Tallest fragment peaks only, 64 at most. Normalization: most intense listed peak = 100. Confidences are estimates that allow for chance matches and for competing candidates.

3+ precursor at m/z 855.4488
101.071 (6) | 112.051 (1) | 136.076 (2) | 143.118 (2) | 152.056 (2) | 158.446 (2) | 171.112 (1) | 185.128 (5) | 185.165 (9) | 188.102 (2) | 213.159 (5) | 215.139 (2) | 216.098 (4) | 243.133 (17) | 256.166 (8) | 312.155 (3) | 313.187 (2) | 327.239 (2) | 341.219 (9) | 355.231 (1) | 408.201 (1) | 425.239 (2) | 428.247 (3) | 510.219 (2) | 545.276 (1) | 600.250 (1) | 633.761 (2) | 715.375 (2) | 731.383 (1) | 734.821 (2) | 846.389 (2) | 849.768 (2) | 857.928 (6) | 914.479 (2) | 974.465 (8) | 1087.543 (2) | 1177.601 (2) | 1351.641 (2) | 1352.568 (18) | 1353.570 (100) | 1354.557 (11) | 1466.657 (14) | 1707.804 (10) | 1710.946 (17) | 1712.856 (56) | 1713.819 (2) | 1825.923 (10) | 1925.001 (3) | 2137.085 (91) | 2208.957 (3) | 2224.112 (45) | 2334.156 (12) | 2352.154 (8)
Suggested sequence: IVQSPDVIPADSEAGRAALAAGGEAAK [0.90]
Molecular formula: C109H182N32O39
Monoisotopic mass: 2563.3242 Da
Intensity explained: 54%
From protein: Protein YdgH (ydgH, P76177)
Neutral mass: 2563.325 Da
Peak annotations:
101.071 → immonium Q
185.128 → AL internal
185.165 → a2
188.102 → QS-28 internal
213.159 → b2
216.098 → QS internal
256.166 → AAL internal
312.155 → PDV internal
313.187 → LAAG internal
341.219 → b3
425.239 → PDVI internal
428.247 → b4
715.375 → y16^2
849.768 → precursor-17^3
1712.856 → y19
1825.923 → y20
1925.001 → y21
2137.085 → y23
2224.112 → y24
2334.156 → y25-18
2352.154 → y25

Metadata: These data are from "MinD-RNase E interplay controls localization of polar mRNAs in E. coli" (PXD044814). Organism(s): Escherichia coli. Sample details: strain: chi1488 (minicell-producing); material: minicells (cell poles); extract: anti-GFP pull-down of MS2-GFP-bound RNA, on-bead tryptic digest. Protein digestion was performed with trypsin. The mass spectrometer was Q Exactive Plus. Fragments with a clear isotope pattern were recalculated as singly charged ions.